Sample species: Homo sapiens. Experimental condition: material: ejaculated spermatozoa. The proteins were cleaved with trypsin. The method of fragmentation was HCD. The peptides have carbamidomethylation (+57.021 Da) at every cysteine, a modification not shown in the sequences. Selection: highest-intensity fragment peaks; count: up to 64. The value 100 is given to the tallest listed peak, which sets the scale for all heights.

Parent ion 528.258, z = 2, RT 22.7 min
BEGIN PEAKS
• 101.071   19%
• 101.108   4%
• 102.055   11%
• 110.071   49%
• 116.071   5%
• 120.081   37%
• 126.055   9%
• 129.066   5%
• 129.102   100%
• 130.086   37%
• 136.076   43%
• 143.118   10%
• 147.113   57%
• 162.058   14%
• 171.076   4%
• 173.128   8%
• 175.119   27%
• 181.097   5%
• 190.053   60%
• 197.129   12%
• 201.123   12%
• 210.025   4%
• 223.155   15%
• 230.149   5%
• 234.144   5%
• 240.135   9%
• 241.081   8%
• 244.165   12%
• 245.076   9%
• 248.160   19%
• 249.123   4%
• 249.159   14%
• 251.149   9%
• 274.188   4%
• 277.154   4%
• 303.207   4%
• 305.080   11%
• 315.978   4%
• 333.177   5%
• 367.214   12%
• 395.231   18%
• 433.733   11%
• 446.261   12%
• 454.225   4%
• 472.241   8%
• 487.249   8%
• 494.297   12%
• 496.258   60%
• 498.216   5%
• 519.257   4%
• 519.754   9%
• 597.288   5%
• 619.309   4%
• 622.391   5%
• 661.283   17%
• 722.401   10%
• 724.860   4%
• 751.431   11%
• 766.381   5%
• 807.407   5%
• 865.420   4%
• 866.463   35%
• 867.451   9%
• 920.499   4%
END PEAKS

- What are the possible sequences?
  [+42.0106]-M[+15.9949]DEKVFTK
Certainty: near certain, 99%
Close rivals: n/a

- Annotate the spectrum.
  - immonium K, 101.108
- immonium E, 102.055
- immonium F, 120.081
- y1-H2O, 129.102
- y1-NH3, 130.086
- y1, 147.113
- a1, 162.058
- b1, 190.053
- y2-H2O, 230.149
- b2-CH4SO, 241.081
- y2, 248.160
- b2, 305.080
- y6-H2O²⁺, 367.214
- y3, 395.231
- y7²⁺, 433.733
- internal-DEKV, 472.241
- y4, 494.297
- prec-CH4SO²⁺, 496.258
- b4-CH4SO, 498.216
- prec-H2O²⁺, 519.257
- b5-CH4SO, 597.288
- y5, 622.391
- b5, 661.283
- y6, 751.431
- y7, 866.463

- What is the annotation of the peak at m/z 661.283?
  The m/z 661.283 peak is b5, meaning the first 5 residues (MDEKV), charge 1+.

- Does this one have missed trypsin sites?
  1; cleavage was missed after K4.

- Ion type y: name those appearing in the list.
  y1, y2, y3, y4, y5, y6 and y7.